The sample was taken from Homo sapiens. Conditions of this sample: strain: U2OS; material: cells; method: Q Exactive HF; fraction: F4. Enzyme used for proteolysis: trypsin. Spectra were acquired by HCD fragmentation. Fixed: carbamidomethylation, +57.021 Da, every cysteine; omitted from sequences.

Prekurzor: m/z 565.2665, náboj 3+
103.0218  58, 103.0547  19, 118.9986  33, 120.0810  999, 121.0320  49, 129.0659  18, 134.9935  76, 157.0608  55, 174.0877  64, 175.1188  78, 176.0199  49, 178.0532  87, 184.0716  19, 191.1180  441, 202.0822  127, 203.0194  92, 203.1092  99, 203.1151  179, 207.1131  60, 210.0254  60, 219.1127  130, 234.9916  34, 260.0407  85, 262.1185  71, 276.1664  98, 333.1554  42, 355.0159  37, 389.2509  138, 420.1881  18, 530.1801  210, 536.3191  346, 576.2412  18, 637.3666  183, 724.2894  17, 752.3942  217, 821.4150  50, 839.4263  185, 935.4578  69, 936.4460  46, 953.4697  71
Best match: AFNSSSFNSN(+0.98)TFLTR, probability 99%
Mods: deamidation on N10
Molecular formula: C74H108N20O26
Mass error: +1.9 ppm
Intensity explained: 72%
Bond coverage: 11 of 14
Protein match: Ran GTPase-activating protein 1 (RANGAP1, P46060)
Position in protein: 501-515
Observed mass: 1692.778 Da
Matched peaks: Imm-F 120.0810, a2 191.1180, y4 536.3191, y6 752.3942, y7 839.4263, y5 637.3666, y3 389.2509, b2 219.1127, int. NS 202.0822, y2 276.1664, y1 175.1188, int. FN 262.1185, y8 953.4697, y8-H2O 935.4578, int. NS-CO 174.0877, y7-H2O 821.4150, y8-NH3 936.4460, b3 333.1554, int. NS-H2O 184.0716, b6-H2O 576.2412, b4 420.1881, b7-NH3 724.2894